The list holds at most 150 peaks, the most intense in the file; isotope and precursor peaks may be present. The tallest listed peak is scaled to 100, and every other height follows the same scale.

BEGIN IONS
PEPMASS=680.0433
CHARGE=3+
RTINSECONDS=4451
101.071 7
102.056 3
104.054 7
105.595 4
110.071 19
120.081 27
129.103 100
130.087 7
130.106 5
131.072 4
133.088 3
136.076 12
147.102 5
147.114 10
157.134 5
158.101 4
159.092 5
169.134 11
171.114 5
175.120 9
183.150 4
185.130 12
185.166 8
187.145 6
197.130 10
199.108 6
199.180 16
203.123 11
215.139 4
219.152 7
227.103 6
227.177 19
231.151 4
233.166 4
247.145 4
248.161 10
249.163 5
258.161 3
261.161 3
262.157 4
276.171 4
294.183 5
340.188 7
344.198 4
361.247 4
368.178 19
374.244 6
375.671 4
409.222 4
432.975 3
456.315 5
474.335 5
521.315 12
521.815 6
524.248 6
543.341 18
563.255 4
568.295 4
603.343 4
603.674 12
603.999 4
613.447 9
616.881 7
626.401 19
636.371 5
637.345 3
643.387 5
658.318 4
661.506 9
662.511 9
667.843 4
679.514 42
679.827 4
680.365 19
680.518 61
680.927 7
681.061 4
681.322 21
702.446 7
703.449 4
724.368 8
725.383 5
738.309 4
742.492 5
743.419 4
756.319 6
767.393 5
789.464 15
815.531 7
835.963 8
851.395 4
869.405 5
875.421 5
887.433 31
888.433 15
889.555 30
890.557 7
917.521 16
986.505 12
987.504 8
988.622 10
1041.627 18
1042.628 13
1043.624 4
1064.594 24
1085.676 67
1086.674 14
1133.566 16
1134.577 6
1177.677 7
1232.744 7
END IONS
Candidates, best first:
1. MVHWN(deam)SIKPEIIDLLTK (confidence 0.95)
Mods: deamidation on N5 | Monoisotopic mass: 2037.0969 Da | Matched intensity: 26% | Bond coverage: 12 of 16 | Neutral mass: 2037.108 Da | Order taken from the database: M1-V2, W4-S6, P9-E10
Ion assignments:
ion	m/z
immonium E	102.056
immonium M	104.054
immonium H	110.071
y1-H2O	129.103
y1-NH3	130.087
y1-H2O isotope	130.106
y1	147.114
immonium W	159.092
a2	203.123
y2	248.161
y3	361.247
b3	368.178
y4	474.335
y9(2+)	521.315
y9(2+) isotope	521.815
y15(3+)	603.343
y6	702.446
y6 isotope	703.449
b12(2+)	725.383
b6-H2O	738.309
b6	756.319
y7	815.531
b7-H2O	851.395
b7	869.405
y9	1041.627
y9 isotope	1042.628
y9 2nd isotope	1043.624

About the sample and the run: Derived from Saccharomyces cerevisiae. The protease used was trypsin. Fragmentation: HCD.